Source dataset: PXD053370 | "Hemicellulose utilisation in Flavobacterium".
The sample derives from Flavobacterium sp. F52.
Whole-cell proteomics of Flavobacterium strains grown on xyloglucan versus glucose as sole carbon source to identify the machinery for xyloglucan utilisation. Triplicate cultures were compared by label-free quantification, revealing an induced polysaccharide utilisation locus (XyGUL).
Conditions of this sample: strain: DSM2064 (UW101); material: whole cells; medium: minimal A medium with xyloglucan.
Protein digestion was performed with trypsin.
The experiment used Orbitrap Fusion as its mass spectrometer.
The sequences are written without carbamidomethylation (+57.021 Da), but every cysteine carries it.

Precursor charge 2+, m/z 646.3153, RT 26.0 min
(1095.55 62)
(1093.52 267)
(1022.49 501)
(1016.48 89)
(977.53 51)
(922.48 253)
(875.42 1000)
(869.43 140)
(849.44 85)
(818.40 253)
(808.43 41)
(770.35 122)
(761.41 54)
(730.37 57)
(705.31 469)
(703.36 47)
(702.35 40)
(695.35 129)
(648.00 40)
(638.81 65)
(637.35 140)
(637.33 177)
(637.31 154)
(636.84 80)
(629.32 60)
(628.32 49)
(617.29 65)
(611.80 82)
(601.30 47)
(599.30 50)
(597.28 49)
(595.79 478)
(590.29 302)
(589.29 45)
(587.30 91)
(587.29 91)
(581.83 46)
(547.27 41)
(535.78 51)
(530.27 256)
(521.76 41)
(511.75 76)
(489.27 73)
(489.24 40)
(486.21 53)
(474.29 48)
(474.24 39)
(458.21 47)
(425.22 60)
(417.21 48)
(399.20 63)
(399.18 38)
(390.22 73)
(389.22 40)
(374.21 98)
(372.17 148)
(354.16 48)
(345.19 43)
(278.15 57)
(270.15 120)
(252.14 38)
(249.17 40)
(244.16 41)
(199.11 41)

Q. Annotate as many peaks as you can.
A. y8+ at 875.42, y9+ at 1022.49, y11++ at 595.79, y6+ at 705.31, y5+ at 590.29, y10+ at 1093.52, y7+ at 818.40, precursor-H2O++ at 637.31, b3+ at 270.15, y3+ at 374.21, y9++ at 511.75, b4-H2O+ at 399.20, b4+ at 417.21, int PAFGLD at 601.30, b2+ at 199.11, y10++ at 547.27, y4+ at 489.24, b7+ at 702.35, b5+ at 474.24, b3-H2O+ at 252.14

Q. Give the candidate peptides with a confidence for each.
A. TPAFGLDTDQAR
Conf.: 99%

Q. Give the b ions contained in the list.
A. b2, b3, b4, b5 and b7.

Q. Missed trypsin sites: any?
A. No site was missed.